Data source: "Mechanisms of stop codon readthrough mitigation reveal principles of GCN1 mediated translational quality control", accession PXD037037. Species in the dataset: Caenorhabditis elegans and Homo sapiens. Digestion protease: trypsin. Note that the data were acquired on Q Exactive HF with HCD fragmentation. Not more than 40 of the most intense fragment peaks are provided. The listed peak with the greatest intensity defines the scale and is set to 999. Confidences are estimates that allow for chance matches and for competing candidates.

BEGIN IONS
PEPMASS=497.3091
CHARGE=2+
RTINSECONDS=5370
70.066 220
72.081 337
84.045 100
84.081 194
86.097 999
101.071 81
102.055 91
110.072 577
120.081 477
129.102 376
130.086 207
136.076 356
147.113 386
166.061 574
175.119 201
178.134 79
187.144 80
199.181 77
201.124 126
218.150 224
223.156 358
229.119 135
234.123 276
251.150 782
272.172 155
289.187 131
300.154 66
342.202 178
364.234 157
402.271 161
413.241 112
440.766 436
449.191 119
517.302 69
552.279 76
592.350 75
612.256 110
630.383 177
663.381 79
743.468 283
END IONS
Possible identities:
* IHILDLAAK (prob. 0.99)
PTMs: none | Elemental formula: C46H80N12O12 | Monoisotopic mass: 992.6019 Da | Precursor error: +1.8 ppm | Explained intensity: 64% | Backbone bonds with an ion: 8 of 8 | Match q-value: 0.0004 | Source protein: ATP-citrate synthase (acly-2, P90731) | Position in protein: 213-221 | Organism: Caenorhabditis elegans
Peaks accounted for:
- 86.097: L/I immonium
- 251.150: b2
- 110.072: H immonium
- 440.766: y8++
- 147.113: y1
- 129.102: y1-H2O
- 223.156: a2
- 743.468: y7
- 218.150: y2
- 130.086: y1-NH3
- 84.081: K-NH3 immonium
- 342.202: internal ILD
- 630.383: y6
- 402.271: y4
- 364.234: b3
- 229.119: internal LD
- 289.187: y3
- 201.124: y2-NH3
- 413.241: internal LDLA
- 592.350: b5
- 517.302: y5
- 300.154: internal DLA